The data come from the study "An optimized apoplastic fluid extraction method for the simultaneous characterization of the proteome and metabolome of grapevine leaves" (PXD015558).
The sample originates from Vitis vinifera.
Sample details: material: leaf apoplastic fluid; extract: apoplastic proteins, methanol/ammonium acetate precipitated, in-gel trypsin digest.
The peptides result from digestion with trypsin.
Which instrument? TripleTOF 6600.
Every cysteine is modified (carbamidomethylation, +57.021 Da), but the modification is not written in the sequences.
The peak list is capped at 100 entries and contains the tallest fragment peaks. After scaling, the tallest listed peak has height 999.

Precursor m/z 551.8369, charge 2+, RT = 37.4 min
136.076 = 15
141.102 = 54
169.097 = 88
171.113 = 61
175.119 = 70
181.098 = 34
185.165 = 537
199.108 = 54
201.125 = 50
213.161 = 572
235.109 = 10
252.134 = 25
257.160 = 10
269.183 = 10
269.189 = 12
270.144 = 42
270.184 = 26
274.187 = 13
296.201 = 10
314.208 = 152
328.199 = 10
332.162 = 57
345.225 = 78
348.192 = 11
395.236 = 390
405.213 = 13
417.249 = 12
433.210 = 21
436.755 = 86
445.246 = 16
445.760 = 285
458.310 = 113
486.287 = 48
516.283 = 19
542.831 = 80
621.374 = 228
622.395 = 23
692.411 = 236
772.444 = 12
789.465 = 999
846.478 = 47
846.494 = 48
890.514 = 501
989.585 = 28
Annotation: 175.119 (y1); 274.187 (y2); 345.225 (y3); 458.310 (y4); 621.374 (y5); 692.411 (y6); 789.465 (y7); 395.236 (y7++); 890.514 (y8); 445.760 (y8++); 989.585 (y9); 213.161 (b2); 314.208 (b3); 257.160 (y2-NH3); 328.199 (y3-NH3); 772.444 (y7-NH3); 436.755 (y8-H2O++); 486.287 (y9-H2O++); 296.201 (b3-H2O); 185.165 (a2); 542.831 (parent-H2O++); 141.102 (internal-PA-CO); 169.097 (internal-PA); 171.113 (internal-AV); 181.098 (internal-TP-H2O); 199.108 (internal-TP); 201.125 (internal-VT); 235.109 (internal-AY); 252.134 (internal-TPA-H2O); 270.144 (internal-TPA); 332.162 (internal-PAY); 348.192 (internal-AYI); 433.210 (internal-TPAY); 445.246 (internal-PAYI); 516.283 (internal-PAYIA); 136.076 (Y immonium)
Rank 1: LVTPAYIAVR, 0.99
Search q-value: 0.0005; Observed mass: 1101.659 Da